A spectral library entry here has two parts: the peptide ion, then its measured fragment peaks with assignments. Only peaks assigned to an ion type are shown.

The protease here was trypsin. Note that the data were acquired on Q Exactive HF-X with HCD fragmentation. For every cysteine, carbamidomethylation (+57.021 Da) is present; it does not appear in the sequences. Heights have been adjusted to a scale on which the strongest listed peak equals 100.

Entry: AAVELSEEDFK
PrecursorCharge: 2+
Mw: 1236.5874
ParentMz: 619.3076
peakList:
- [115.088, 23, "a2"]
- [120.083, 36, "immonium F"]
- [129.104, 51, "y1-H2O"]
- [143.084, 35, "b2"]
- [147.115, 26, "y1"]
- [242.153, 36, "b3"]
- [294.185, 29, "y2"]
- [342.207, 100, "int. VEL"]
- [371.198, 17, "b4"]
- [754.335, 60, "y6"]
- [867.420, 66, "y7"]
- [996.465, 59, "y8"]
- [1095.532, 18, "y9"]
Confidence in the match: high, 99%

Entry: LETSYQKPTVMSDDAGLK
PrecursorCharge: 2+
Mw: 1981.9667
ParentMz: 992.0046
peakList:
- [129.104, 12, "y1-H2O"]
- [147.115, 14, "y1"]
- [215.141, 11, "a2"]
- [243.137, 13, "b2"]
- [317.223, 11, "y3"]
- [344.186, 23, "b3"]
- [388.261, 28, "y4"]
- [503.289, 12, "y5"]
- [705.349, 11, "y7"]
- [722.345, 11, "b6"]
- [836.388, 11, "y8"]
- [850.437, 9, "b7"]
- [870.938, 18, "y16 2+"]
- [982.999, 11, "parent-H2O 2+"]
- [1133.565, 100, "y11"]
- [1261.661, 22, "y12"]
Confidence in the match: high, 99%

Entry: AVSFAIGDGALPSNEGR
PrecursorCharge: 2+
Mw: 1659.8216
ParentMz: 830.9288
peakList:
- [120.083, 8, "immonium F"]
- [143.120, 11, "a2"]
- [171.115, 13, "b2"]
- [175.121, 5, "y1"]
- [207.116, 6, "int. SF-CO"]
- [232.144, 11, "y2"]
- [235.111, 10, "int. SF"]
- [240.137, 9, "b3-H2O"]
- [258.148, 12, "b3"]
- [306.149, 26, "int. SFA"]
- [387.208, 12, "b4-H2O"]
- [405.219, 9, "b4"]
- [419.235, 5, "int. SFAI"]
- [448.261, 11, "a5"]
- [458.247, 12, "b5-H2O"]
- [476.256, 27, "b5"]
- [571.327, 5, "b6-H2O"]
- [589.343, 6, "b6"]
- [642.291, 5, "y6-NH3"]
- [659.319, 99, "y6"]
- [772.403, 26, "y7"]
- [843.443, 9, "y8"]
- [889.452, 5, "b10"]
- [900.464, 40, "y9"]
- [1015.493, 20, "y10"]
- [1072.515, 100, "y11"]
- [1185.601, 38, "y12"]
- [1256.640, 18, "y13"]
Confidence in the match: high, 99%

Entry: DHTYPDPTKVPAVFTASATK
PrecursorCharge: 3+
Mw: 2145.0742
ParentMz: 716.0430
peakList:
- [120.083, 22, "immonium F"]
- [129.104, 84, "y1-H2O"]
- [147.115, 10, "y1"]
- [169.100, 15, "int. PA"]
- [253.096, 59, "b2"]
- [268.170, 10, "int. VPA"]
- [327.207, 15, "int. PTK"]
- [336.134, 15, "b3-H2O"]
- [354.145, 21, "b3"]
- [426.277, 16, "int. PTKV"]
- [496.781, 34, "y10 2+"]
- [499.200, 16, "b4-H2O"]
- [517.211, 16, "b4"]
- [519.244, 12, "b9-H2O 2+"]
- [568.780, 13, "b10-H2O 2+"]
- [577.786, 13, "b10 2+"]
- [709.415, 13, "y14 2+"]
- [725.393, 16, "y7"]
- [729.293, 25, "b6"]
- [815.457, 11, "y16 2+"]
- [824.461, 12, "y8"]
- [909.384, 13, "b8-H2O"]
- [992.554, 100, "y10"]
- [1091.624, 12, "y11"]
Confidence in the match: high, 99%